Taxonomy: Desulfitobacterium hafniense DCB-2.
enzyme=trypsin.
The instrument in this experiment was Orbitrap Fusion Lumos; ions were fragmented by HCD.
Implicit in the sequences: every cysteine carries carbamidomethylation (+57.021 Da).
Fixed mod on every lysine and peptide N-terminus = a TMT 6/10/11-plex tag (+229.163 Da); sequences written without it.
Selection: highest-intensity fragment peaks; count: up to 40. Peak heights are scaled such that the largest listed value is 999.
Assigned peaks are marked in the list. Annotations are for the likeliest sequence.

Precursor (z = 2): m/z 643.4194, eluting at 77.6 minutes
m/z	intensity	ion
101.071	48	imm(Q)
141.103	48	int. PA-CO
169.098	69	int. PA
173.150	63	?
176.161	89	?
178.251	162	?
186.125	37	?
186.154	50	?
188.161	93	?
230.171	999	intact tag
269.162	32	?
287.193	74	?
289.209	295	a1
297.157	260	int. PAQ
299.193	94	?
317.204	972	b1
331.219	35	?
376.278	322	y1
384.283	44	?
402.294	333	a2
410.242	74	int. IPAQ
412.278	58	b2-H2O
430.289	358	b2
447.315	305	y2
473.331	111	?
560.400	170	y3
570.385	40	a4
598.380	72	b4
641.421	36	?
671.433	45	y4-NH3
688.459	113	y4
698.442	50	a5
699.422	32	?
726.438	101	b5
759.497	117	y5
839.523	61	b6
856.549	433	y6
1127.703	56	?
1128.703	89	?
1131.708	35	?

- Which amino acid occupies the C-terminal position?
  It is lysine (K).

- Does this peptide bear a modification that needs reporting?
  No, none to report.

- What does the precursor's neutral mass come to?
  In daltons, 1284.824, from (m/z − 1.00728) × 2.

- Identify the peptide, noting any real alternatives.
  SIPAQLAK
Probability: 99%

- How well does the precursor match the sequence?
  +5.5 ppm, based on a calculated m/z of 643.4158.

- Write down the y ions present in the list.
  y1, y2, y3, y4, y5 and y6.

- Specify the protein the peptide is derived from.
  Putative ATPase (Dhaf_0125, B8FZB1), residues 249 to 256.

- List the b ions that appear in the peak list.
  b1, b2, b4, b5 and b6.